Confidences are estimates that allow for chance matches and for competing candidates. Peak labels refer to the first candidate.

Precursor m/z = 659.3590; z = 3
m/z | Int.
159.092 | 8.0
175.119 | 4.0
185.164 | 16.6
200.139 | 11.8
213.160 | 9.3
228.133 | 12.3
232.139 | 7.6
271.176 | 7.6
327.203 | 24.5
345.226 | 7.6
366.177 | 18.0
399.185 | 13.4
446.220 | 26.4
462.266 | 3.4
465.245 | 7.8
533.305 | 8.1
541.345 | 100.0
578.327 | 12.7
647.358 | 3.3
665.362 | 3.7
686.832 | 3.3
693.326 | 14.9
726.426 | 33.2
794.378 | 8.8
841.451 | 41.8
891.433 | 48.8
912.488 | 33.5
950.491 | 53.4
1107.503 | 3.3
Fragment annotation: 175.119 y1; 232.139 y2; 345.226 y3; 541.345 y5; 271.176 y5(2+); 726.426 y7; 841.451 y8; 912.488 y9; 366.177 b3; 465.245 b4; 578.327 b5; 665.362 b6; 950.491 b9
Candidate: EHVVLSLGDIADGQPVLGR isolated at M+1, probability 0.90
PTMs: none
Calculated monoisotopic mass: 1974.0534 Da
Share of listed intensity explained: 60%
Cleavages seen: 12 of 18
Observed mass: 1975.055 Da (M+1 peak)
Another precursor seems to contribute: VLNIFPSVDTPTC[Carbamidomethyl]ATSVR, 3+, precursor 659.68. Ions: 213.160 b2; 327.203 b3; 462.266 y4; 533.305 y5; 794.378 y7; 891.433 y8; 1107.503 y10

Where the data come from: The material is from Pseudomonas putida KT2440. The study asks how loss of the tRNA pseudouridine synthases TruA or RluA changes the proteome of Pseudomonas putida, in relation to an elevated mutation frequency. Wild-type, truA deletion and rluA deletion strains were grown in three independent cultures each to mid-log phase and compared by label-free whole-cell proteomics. Sample details: strain: PaW85 (KT2440 isogenic); material: whole cells; genotype: wild type; medium: M9 glucose + casamino acids; time: mid-log phase. Protease for the digest: trypsin. Data acquired on LTQ Orbitrap XL.